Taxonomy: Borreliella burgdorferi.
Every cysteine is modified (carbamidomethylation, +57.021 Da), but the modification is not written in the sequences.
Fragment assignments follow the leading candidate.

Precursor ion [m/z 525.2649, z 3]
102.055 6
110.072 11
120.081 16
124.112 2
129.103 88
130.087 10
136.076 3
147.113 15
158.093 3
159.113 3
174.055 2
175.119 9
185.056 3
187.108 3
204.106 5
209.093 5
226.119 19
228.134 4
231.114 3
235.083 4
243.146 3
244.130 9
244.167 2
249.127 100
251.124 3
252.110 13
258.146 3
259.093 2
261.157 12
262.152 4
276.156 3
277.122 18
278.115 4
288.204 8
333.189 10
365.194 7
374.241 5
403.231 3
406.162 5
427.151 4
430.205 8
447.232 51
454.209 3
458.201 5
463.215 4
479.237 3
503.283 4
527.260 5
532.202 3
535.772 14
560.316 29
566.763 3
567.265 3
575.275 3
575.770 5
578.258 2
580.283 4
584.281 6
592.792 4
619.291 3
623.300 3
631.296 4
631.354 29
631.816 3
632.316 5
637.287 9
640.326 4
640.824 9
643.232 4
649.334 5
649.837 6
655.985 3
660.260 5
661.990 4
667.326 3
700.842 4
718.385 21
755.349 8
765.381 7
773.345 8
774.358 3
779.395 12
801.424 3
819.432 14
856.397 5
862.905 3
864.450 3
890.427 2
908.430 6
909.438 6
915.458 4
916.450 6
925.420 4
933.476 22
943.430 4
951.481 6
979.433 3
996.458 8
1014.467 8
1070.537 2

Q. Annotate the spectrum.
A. 175.119 y(1) +R; 276.156 y(2) +T; 204.106 y(3)++ +M; 667.326 y(5) +YP; 1014.467 y(8) +SM[+15.9949]I; 447.232 b(4); 560.316 b(5) +I; 1070.537 b(9); 158.093 y(1)-NH3; 244.130 y(4)-NH3++; 649.334 y(5)-H2O; 909.438 y(7)-H2O; 996.458 y(8)-H2O; 120.081 F immonium; 136.076 Y immonium

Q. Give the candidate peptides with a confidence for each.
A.
#1 LADFISM[+15.9949]IYPMTR 0.90
#2 LADFISMIYPM[+15.9949]TR 0.05

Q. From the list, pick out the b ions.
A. b4, b5 and b9.

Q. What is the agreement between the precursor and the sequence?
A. m/z (calc) = 525.2633; error = +3.1 ppm.

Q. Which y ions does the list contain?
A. y1, y2, y3, y5 and y8.

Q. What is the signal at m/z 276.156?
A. m/z 276.156 is labelled y(2), which refers to the last 2 residues (TR), charge 1+.